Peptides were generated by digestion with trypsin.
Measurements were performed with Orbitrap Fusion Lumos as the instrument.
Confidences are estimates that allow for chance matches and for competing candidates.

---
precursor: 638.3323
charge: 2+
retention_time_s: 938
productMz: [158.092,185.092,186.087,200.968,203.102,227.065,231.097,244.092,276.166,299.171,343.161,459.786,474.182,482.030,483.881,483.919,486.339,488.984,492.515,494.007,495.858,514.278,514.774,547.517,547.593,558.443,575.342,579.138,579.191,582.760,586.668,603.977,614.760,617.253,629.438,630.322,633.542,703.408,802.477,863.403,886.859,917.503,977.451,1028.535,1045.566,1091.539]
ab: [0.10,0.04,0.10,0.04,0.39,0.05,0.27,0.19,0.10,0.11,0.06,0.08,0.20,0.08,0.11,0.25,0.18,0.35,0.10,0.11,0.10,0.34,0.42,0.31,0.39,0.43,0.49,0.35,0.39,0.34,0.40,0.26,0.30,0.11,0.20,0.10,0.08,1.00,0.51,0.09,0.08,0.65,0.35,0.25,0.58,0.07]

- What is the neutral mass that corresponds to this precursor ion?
  First m/z − 1.00728, then × 2: 1274.650 Da.

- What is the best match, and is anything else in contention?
  TEQDVGELKTR, firm, 99%

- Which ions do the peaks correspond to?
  [(276.166, "y2+ +TR"), (703.408, "y6+"), (802.477, "y7+ +V"), (917.503, "y8+ +D"), (1045.566, "y9+ +Q"), (231.097, "b2+ +TE"), (474.182, "b4+ +QD"), (158.092, "y1-NH3+"), (1028.535, "y9-NH3+"), (514.278, "y9-H2O++"), (514.774, "y9-NH3++"), (203.102, "a2+"), (244.092, "int. QD"), (343.161, "int. QDV")]

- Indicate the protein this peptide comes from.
  Dynein heavy chain (SS50377_11139, V6M597), residues 1089 to 1099.